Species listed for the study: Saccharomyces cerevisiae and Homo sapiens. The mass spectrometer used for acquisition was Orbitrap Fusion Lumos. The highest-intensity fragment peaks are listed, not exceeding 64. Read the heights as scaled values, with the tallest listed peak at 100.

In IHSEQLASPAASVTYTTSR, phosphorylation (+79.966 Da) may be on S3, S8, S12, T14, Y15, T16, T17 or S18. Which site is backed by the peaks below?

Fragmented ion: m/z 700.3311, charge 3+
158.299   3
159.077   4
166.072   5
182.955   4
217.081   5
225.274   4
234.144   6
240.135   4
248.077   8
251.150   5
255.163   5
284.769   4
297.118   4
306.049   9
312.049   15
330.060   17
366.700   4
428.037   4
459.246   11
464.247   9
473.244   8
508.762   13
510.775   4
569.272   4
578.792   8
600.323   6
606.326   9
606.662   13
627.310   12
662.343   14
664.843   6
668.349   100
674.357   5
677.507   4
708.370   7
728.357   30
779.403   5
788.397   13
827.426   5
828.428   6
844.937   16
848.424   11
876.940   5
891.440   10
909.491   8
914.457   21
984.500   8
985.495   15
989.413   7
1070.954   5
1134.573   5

The site that agrees with y8 at 914.457 and y9 at 985.495 is S8 and not S12. A modification at S8 accounts for b6 at 708.370 and b7 at 779.403, whereas one at S3 does not. Take y7 at 827.426, y8 at 914.457 and y9 at 985.495: this evidence fits S8 and not T14. The modified residue is S8: IHSEQLAS(+79.97)PAASVTYTTSR.

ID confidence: 99%
Peak identities:
PAA internal 240.135
b2 251.150
y4 464.247
b9-H3PO4++ 473.244
b10-H3PO4++ 508.762
y5 627.310
b6 708.370
y6 728.357
b7 779.403
y7 827.426
b8-H3PO4 848.424
y8 914.457
y9 985.495